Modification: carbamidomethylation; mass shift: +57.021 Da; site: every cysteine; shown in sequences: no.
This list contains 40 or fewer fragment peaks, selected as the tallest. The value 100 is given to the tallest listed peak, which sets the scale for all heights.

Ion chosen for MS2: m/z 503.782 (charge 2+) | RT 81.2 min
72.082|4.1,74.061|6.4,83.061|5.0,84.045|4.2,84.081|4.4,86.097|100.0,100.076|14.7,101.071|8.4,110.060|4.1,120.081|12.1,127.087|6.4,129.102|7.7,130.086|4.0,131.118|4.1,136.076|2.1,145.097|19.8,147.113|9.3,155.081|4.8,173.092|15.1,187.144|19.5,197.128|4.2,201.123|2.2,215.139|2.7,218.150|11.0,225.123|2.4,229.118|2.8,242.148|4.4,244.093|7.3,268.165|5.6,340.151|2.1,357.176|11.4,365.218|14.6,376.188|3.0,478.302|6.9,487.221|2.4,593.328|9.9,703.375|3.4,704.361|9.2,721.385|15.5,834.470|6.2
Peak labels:
- y1 +K, 147.113
- y2 +A, 218.150
- y3 +F, 365.218
- y4 +I, 478.302
- y5 +D, 593.328
- y6 +Q, 721.385
- y7 +I, 834.470
- b2 +AT, 173.092
- y1-H2O, 129.102
- y1-NH3, 130.086
- y2-NH3, 201.123
- y6-H2O, 703.375
- y6-NH3, 704.361
- b2-H2O, 155.081
- b3-H2O, 268.165
- a2, 145.097
- int(TI-CO), 187.144
- int(TI-H2O), 197.128
- int(TI), 215.139
- int(DI), 229.118
- int(IQ), 242.148
- int(QD), 244.093
- int(IQD), 357.176
- int(DIF), 376.188
- imm(T), 74.061
- imm(Q-NH3), 84.045
- imm(K-NH3), 84.081
- imm(L/I), 86.097
- imm(Q), 101.071
- imm(F), 120.081
Leading candidate: ATIQDIFAK
Confidence: 0.99
Also possible: nothing close
Mods: none
Share of listed intensity explained: 88%
Backbone bonds with an ion: 7 of 8
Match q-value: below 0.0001
Protein's organism: Danio rerio
Observed mass: 1005.549 Da
Order taken from the database: A1-T2

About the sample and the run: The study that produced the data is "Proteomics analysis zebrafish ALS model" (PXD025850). In terms of species, the sample is from Danio rerio. Sample conditions: material: whole larvae; time: 6 days post fertilization. Enzymatic digestion was performed using trypsin. The mass spectrometer was Q Exactive.